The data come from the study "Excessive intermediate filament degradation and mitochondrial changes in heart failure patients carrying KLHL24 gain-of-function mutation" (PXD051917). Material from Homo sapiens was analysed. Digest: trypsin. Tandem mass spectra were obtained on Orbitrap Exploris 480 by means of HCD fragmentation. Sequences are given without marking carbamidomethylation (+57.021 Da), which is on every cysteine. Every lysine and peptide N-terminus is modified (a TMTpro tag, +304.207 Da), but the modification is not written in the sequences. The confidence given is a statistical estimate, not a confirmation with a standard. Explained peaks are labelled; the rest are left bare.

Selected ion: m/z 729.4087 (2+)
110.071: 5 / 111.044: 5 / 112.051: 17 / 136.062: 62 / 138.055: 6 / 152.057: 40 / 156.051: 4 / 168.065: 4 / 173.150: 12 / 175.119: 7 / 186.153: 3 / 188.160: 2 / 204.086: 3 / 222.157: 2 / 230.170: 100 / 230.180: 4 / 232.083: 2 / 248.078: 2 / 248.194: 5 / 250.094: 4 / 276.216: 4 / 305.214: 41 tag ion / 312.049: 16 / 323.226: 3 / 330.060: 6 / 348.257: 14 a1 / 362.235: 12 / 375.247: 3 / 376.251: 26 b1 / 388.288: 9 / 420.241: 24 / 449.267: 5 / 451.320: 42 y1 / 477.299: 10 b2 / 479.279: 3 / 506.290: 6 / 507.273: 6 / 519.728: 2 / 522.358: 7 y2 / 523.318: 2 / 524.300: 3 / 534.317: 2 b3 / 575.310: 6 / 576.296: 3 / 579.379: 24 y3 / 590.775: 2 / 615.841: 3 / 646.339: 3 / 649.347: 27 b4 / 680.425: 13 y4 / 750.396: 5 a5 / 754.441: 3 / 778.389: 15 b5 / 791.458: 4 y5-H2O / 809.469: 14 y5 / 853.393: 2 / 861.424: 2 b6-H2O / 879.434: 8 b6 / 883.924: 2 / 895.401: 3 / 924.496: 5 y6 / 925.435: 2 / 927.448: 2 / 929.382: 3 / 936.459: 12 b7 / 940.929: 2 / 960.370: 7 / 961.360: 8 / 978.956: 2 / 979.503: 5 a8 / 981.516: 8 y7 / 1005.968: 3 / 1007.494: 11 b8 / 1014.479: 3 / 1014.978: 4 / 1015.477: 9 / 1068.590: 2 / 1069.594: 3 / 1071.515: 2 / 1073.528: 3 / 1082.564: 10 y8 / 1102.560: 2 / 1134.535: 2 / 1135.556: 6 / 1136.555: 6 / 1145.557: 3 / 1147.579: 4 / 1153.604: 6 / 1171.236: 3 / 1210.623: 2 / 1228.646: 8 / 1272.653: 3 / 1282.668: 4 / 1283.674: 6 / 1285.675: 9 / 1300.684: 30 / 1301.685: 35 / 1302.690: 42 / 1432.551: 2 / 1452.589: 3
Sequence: ATGDETGAK
Certainty: 99%
PTMs: only the fixed ones | Precursor mass error: +0.7 ppm | Organism: Homo sapiens | Observed mass: 1456.803 Da | Order not fixed by the main ion series: none